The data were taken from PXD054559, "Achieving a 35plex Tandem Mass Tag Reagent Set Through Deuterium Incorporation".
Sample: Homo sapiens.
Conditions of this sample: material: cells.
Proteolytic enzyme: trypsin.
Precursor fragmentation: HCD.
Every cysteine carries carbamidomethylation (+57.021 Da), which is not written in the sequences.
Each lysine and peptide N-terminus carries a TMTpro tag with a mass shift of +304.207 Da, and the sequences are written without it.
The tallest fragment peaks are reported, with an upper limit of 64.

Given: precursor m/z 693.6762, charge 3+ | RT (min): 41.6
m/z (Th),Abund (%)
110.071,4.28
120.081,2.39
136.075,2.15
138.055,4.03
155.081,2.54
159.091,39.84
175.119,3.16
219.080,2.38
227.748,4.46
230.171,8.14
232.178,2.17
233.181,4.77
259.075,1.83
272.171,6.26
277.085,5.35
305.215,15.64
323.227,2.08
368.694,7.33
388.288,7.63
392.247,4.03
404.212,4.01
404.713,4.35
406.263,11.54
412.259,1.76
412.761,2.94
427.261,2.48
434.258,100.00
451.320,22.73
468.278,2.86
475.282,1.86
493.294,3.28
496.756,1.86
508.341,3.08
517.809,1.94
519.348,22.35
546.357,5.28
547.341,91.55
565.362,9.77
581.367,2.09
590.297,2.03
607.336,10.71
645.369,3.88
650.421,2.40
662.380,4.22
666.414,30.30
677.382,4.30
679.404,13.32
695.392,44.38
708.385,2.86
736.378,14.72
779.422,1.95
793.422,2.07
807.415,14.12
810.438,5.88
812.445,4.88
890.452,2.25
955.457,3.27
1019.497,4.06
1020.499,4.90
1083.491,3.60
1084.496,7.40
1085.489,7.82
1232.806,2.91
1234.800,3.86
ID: STNEAM[Oxidation]EWMNNK (0.99)
Calculated mass: 2078.0058 Da
Error: +0.5 ppm
Share of listed intensity explained: 29%
Bond coverage: 10 of 11
Taxon: Homo sapiens
Order taken from the database: M6-E7
Fragment assignments:
159.09 immonium W
305.22 cleaved tag
392.25 b1
451.32 y1
475.28 b2-H2O
493.29 b2
565.36 y2
607.34 b3
662.38 y3-NH3
679.40 y3
708.39 a4
736.38 b4
779.42 a5
793.42 y4-NH3
807.42 b5
810.44 y4
890.45 b6-CH4SO
1019.50 b7-CH4SO
1020.50 b7-CH4SO M+1
1083.49 b7